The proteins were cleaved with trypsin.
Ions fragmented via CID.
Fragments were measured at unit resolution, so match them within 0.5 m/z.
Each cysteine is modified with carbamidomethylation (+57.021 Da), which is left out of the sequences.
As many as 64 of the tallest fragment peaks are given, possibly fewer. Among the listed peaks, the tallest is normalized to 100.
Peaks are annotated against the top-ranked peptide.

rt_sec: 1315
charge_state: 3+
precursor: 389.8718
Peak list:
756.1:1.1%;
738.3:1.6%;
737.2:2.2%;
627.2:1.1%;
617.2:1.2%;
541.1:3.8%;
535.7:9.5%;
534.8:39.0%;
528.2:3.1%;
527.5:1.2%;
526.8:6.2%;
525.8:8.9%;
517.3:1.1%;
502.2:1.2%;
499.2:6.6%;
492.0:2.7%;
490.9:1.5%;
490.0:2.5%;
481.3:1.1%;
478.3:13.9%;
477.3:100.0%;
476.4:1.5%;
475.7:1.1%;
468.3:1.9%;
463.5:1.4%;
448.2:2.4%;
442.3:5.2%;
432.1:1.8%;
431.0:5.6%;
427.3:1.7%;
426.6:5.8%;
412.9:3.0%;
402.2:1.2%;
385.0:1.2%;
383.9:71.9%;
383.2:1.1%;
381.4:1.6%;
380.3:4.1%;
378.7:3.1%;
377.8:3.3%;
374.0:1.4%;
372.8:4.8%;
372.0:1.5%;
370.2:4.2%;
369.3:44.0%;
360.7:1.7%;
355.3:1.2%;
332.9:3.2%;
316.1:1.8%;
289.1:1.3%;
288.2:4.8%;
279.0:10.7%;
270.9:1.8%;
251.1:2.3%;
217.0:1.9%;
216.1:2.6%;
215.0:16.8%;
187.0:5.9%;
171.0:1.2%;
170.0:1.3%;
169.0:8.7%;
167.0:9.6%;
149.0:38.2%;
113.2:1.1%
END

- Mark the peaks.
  {"a2": 187.0, "b2": 215.0, "y7²⁺": 369.3, "precursor-H2O³⁺": 383.9, "y8²⁺": 426.6, "b4": 431.0, "b4 iso1": 432.1, "y9²⁺": 477.3, "y10-H2O²⁺": 525.8, "b5": 528.2, "y10²⁺": 534.8, "y5": 541.1, "y7": 737.2}

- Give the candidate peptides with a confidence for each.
  VDTDPVVHASK (confident)

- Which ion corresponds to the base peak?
  The signal at m/z 477.3 is annotated y9²⁺: the last 9 residues (TDPVVHASK), charge 2+.